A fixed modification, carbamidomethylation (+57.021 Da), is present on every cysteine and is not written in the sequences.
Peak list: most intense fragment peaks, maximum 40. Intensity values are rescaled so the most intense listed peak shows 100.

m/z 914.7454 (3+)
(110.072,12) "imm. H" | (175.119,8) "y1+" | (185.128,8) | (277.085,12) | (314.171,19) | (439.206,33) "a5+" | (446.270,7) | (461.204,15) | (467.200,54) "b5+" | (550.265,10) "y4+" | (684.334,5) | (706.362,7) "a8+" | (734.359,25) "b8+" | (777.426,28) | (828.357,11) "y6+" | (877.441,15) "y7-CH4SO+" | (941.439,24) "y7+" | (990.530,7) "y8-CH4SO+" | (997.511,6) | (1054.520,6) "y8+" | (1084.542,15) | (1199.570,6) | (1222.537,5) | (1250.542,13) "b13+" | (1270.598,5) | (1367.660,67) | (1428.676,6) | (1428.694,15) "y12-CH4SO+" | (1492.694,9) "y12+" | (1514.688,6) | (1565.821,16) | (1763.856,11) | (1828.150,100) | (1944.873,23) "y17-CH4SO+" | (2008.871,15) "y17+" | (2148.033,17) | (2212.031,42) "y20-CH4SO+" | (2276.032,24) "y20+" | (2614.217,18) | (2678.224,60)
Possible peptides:
  ANSGHPGLPMGCAPM(ox)GHILYDEVM(ox)R	0.90
Mods: oxidation on M15 and oxidation on M24
Formula: C115H180N34O36S4
Precursor mass error: -1.4 ppm
Bonds covered: 8 of 24
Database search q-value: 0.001
Order not shown by the fragments: A1-H5, P6-L8, P9-A13, P14-H17, Y20-D21, E22-M24

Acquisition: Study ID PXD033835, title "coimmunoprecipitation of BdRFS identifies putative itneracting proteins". The biological material was derived from Brachypodium distachyon. Experimental condition: material: leaf; health: healthy; extract: co-immunoprecipitation eluate, in-gel trypsin digest. Proteins were digested with trypsin. Source instrument: Q Exactive HF. Processing: isotope clusters collapsed and converted to charge 1; other peaks left as measured.